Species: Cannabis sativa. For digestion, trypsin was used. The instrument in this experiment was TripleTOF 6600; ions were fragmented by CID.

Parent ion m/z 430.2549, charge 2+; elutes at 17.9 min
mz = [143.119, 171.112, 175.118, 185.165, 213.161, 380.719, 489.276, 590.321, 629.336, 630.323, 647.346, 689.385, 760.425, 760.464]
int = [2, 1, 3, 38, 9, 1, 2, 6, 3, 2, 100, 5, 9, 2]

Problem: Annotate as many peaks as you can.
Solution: 175.12 y1+, 489.28 y4+, 590.32 y5+, 647.35 y6+, 760.43 y7+, 380.72 y7++, 213.16 b2+, 629.34 y6-H2O+, 630.32 y6-NH3+, 185.17 a2+, 171.11 int IG

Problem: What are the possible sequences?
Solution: VIGTNSLR (prob. 0.99)